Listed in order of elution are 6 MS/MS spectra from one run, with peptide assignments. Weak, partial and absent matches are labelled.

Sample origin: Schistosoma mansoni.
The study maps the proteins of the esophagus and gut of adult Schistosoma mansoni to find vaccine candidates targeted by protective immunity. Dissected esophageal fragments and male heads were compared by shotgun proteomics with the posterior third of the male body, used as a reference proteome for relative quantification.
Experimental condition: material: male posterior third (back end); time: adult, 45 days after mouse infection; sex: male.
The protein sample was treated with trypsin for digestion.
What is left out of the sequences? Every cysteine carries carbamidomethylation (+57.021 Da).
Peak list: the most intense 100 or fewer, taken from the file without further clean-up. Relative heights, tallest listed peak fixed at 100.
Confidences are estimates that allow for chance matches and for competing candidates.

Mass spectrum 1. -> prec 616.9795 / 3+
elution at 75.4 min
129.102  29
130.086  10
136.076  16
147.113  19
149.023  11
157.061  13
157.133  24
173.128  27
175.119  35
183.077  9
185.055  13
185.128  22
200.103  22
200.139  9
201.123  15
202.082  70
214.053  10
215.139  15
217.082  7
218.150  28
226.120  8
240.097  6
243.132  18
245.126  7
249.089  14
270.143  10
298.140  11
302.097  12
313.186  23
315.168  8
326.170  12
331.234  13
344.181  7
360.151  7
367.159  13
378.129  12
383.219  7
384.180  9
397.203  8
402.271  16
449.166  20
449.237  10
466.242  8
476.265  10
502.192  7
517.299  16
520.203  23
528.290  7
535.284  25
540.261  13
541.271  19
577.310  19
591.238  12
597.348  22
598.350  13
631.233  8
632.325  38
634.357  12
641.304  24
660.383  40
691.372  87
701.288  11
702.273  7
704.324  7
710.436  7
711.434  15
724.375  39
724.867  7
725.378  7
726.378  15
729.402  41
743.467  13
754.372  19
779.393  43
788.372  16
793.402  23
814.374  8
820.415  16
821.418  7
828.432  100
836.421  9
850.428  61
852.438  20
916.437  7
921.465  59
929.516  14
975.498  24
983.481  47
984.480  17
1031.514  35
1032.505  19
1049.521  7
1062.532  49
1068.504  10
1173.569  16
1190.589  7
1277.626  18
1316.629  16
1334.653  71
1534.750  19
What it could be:
- SNLSIGSQSFHGVSSVSR | 0.99
From protein: Pyruvate kinase (A0A3Q0KH21) | Precursor neutral mass: 1847.917 Da | Termini: one end was not made by the enzyme | Residues whose order the peaks leave open: S1-N2, S14-S17
Fragment annotation: 175.119: y1, 535.284: y5, 634.357: y6, 691.372: y7, 828.432: y8, 975.498: y9, 1062.532: y10, 1190.589: y11, 1277.626: y12, 1334.653: y13, 724.375: y14²⁺, 1534.750: y15, 202.082: b2, 315.168: b3, 245.126: y2-NH3, 1173.569: y11-NH3, 1316.629: y13-H2O, 185.055: b2-NH3, 298.140: b3-NH3, 360.151: internal GSQS

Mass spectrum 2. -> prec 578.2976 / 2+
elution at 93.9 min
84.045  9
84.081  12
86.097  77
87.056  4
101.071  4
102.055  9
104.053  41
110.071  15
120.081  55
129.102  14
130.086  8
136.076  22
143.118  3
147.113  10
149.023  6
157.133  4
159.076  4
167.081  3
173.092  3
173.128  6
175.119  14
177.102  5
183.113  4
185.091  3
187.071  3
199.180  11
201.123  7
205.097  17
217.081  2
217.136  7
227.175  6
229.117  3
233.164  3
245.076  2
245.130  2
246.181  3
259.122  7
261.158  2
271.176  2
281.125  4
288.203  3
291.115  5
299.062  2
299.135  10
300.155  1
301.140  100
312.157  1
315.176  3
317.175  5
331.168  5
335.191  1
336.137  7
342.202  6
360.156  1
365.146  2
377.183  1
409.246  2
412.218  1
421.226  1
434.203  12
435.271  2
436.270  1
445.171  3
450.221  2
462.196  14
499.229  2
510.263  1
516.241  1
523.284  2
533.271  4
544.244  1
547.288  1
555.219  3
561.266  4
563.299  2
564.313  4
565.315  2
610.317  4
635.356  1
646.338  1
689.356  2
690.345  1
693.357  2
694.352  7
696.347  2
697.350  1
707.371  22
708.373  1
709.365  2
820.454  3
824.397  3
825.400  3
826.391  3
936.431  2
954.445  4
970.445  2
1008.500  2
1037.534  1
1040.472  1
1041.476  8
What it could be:
- FGMLPSNYVK | 0.99
Precursor neutral mass: 1154.581 Da | Residues whose order the peaks leave open: F1-G2
Fragment annotation: 147.113: y1, 246.181: y2, 409.246: y3, 523.284: y4, 610.317: y5, 707.371: y6, 820.454: y7, 205.097: b2, 336.137: b3, 129.102: y1-H2O, 130.086: y1-NH3, 689.356: y6-H2O, 690.345: y6-NH3, 177.102: a2, 167.081: internal PS-H2O, 185.091: internal PS, 217.136: internal ML-CO, 245.130: internal ML, 281.125: internal PSN-H2O, 299.135: internal PSN, 365.146: internal SNY, 377.183: internal NYV, 412.218: internal LPSN, 462.196: internal PSNY, 561.266: internal PSNYV, 84.081: imm K-NH3, 86.097: imm L/I, 87.056: imm N, 104.053: imm M, 120.081: imm F, 136.076: imm Y, 708.373: y6 isotope

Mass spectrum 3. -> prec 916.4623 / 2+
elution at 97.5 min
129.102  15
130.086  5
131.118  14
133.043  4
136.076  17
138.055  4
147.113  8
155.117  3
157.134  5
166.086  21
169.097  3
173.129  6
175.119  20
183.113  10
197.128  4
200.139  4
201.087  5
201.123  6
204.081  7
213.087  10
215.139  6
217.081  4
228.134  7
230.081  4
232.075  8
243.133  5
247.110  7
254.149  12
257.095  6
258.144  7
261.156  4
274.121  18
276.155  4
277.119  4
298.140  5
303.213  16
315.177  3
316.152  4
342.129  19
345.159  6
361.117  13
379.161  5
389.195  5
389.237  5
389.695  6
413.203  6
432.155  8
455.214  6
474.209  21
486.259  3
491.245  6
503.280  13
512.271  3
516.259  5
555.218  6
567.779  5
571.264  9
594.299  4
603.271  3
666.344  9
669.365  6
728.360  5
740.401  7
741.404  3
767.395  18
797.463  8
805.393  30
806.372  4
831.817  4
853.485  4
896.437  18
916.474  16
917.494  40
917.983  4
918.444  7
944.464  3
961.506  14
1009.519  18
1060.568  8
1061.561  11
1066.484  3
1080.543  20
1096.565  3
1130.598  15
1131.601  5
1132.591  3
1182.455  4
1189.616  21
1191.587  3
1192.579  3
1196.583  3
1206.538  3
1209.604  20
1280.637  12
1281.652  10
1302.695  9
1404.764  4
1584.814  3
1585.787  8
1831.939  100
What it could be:
- VM[Oxidation]PDEIYNLAAQSHVK at M+1 | 0.85
From protein: GDP-mannose 4,6-dehydratase (GMD, E2EAJ1) | Precursor neutral mass: 1830.910 Da (M+1 peak) | Residues whose order the peaks leave open: V1-M2, P3-I6, Y7-N8, A11-V15
Fragment annotation: 147.113: y1, 669.365: y6, 740.401: y7, 853.485: y8, 1130.598: y10, 1584.814: y14, 247.110: b2, 129.102: y1-H2O, 130.086: y1-NH3, 183.113: b2-CH4SO, 136.076: imm Y, 741.404: y7 isotope, 1131.601: y10 isotope

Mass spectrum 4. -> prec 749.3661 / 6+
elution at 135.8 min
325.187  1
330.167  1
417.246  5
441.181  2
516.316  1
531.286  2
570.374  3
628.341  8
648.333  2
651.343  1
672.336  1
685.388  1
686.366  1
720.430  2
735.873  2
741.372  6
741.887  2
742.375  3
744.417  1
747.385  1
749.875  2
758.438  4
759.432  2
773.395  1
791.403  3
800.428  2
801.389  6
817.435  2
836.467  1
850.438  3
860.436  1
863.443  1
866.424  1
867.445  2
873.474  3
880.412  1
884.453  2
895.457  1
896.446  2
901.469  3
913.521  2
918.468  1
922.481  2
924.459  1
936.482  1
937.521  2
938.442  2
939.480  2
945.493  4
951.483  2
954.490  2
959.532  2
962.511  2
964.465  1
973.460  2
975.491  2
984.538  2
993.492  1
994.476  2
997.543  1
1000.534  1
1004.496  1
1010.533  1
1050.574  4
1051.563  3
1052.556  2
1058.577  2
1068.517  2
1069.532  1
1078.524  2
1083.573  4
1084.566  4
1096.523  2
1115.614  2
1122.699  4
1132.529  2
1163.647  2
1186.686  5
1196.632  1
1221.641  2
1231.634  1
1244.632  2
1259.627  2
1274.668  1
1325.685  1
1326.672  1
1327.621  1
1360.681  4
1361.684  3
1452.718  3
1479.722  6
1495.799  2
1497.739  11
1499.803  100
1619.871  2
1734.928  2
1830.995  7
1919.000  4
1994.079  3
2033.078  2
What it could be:
- TDLAVTHEAASYNPN[Deamidated]HITAQQYFSPNINTQIHLDDIGRPK | 0.25
- TDLAVTHEAASYN[Deamidated]PNHITAQQYFSPNINTQIHLDDIGRPK | 0.25
- TDLAVTHEAASYNPNHITAQQYFSPN[Deamidated]INTQIHLDDIGRPK | 0.15
- TDLAVTHEAASYNPNHITAQQYFSPNIN[Deamidated]TQIHLDDIGRPK | 0.05
Precursor neutral mass: 4490.153 Da
Fragment annotation for the leading candidate: 570.374: y5, 685.388: y6, 800.428: y7, 913.521: y8, 1050.574: y9, 1163.647: y10, 1619.871: y14, 1830.995: y16, 330.167: b3, 938.442: b9, 1096.523: b11, 1068.517: b20²⁺, 1132.529: b21²⁺, 1274.668: y11-NH3, 1078.524: b11-H2O, 1497.739: p³⁺

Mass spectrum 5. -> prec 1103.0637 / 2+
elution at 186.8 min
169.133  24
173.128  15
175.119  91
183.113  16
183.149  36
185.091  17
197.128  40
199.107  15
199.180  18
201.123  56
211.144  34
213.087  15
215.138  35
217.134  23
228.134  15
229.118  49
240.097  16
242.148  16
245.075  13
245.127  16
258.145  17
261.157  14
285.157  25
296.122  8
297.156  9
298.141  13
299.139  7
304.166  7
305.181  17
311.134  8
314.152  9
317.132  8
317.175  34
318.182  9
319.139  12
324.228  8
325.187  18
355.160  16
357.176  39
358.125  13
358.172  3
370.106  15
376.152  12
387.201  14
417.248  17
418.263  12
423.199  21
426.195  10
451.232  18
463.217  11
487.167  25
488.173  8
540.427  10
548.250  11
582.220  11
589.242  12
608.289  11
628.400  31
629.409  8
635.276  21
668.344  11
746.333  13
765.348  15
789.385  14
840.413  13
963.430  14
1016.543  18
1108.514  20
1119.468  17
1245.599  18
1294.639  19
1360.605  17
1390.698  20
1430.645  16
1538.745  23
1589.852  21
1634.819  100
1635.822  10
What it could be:
- VEQLTPFPYDLIQ[Deamidated]QDLER | 0.45
- VEQLTPFPYDLIQQ[Deamidated]DLER | 0.35
The doubt is over which residue is modified.
Precursor neutral mass: 2204.113 Da
Fragment annotation for the leading candidate: 175.119: y1, 304.166: y2, 417.248: y3, 789.385: y6, 1390.698: y11, 1634.819: y13, 229.118: b2, 357.176: b3, 201.123: a2, 376.152: internal PYD, 1635.822: y13 isotope

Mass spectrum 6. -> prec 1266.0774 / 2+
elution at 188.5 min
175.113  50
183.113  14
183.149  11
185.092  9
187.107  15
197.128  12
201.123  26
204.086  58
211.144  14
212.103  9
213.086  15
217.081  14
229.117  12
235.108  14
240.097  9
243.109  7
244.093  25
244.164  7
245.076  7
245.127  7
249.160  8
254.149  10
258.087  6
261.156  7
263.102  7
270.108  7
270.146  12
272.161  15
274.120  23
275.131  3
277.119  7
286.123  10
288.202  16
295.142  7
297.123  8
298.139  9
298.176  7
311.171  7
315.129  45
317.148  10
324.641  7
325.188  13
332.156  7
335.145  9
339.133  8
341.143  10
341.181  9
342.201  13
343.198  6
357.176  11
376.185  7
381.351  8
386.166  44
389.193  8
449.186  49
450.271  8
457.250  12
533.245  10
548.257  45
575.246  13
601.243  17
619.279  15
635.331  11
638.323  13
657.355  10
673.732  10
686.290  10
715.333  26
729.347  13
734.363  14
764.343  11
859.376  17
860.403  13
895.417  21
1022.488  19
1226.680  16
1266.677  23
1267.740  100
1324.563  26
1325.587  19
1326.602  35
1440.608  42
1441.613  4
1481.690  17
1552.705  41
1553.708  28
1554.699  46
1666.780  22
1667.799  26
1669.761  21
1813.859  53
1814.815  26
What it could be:
- SLDSTDVFILDMGNQAYQWN[Deamidated]GR | 0.55
Precursor neutral mass: 2530.140 Da
Fragment annotation: 533.245: y4, 895.417: y7, 1325.587: y11, 1440.608: y12, 1666.780: y14, 1813.859: y15, 201.123: b2, 183.113: b2-H2O, 298.139: b3-H2O, 601.243: b6-H2O, 1441.613: y12 isotope